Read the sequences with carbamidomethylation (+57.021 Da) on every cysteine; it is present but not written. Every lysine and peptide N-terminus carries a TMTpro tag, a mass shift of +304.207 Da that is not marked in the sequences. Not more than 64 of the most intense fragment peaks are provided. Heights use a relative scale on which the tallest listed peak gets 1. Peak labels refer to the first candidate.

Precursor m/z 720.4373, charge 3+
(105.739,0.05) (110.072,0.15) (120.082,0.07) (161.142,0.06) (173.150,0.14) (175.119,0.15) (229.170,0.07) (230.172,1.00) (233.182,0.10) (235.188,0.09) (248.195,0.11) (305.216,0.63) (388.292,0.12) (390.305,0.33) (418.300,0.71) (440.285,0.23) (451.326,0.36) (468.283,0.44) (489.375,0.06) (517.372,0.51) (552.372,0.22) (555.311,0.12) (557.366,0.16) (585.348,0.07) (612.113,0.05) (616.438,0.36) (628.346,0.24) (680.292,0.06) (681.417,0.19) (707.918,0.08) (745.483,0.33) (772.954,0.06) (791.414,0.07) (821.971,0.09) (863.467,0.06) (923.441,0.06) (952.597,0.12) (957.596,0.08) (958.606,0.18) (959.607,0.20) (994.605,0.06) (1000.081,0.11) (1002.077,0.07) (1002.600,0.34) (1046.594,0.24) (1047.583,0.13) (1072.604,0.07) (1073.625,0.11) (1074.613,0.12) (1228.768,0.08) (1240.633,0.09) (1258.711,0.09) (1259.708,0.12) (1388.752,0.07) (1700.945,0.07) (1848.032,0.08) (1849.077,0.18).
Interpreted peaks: tag ion 305.22; a1 390.31; b1 418.30; y1 451.33; a2 489.38; b2 517.37; y2 552.37; y4^2 557.37; b3 616.44; y3 681.42; y6^2 707.92; b4 745.48; y8^2 821.97; int EWDK 863.47; b6 1046.59; y5 1228.77
Call: LVVEWDKETK - confident
PTMs: only the fixed ones; Calculated mass: 2158.2819 Da; Matched intensity: 43%; Measured neutral mass: 2158.290 Da; Stretches of unproven order: none

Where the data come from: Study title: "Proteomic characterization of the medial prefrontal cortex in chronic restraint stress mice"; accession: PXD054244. Sampled organism(s): Mus musculus. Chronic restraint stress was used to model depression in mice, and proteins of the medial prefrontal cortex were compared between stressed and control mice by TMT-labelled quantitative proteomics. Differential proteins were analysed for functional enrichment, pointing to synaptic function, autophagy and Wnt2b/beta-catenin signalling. Sample conditions: material: medial prefrontal cortex. Peptides were produced with trypsin as the protease. Spectra from Orbitrap Fusion Lumos.